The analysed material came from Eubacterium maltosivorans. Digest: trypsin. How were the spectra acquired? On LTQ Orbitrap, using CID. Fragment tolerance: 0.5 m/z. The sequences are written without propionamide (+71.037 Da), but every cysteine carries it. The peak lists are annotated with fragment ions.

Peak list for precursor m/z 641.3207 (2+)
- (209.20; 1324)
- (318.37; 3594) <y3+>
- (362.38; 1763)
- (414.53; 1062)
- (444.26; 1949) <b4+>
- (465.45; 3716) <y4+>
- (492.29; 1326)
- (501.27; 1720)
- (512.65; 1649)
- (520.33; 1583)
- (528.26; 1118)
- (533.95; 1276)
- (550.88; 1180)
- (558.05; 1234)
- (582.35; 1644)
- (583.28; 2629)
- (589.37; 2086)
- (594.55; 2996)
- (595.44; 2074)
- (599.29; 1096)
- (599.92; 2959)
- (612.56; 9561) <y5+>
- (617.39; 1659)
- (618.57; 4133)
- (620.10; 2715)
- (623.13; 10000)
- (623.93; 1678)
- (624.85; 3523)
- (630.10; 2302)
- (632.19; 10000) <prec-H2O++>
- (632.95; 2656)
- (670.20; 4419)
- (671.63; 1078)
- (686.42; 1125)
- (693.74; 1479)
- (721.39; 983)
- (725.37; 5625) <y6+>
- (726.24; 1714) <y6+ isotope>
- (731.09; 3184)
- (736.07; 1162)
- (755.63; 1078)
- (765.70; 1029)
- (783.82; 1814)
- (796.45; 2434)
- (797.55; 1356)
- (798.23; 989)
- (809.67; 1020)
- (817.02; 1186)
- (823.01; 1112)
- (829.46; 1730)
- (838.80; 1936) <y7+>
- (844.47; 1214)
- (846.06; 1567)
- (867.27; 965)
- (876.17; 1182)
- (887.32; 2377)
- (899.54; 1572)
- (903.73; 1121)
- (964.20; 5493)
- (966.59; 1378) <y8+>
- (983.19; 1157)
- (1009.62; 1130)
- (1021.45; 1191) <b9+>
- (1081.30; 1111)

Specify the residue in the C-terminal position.
Lysine, symbol K.

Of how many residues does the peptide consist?
It contains 11 residues.

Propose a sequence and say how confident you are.
AEDQLIFFGNK
Confidence: 90%

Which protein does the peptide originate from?
Type 1 encapsulin shell protein (CPZ25_011885, A0A4P9CB05), residues 115 to 125.

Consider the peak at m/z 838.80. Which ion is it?
The ion y7+ accounts for m/z 838.80: the last 7 residues (LIFFGNK), charge 1+.

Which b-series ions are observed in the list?
b4 and b9.

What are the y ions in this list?
y3, y4, y5, y6, y7 and y8.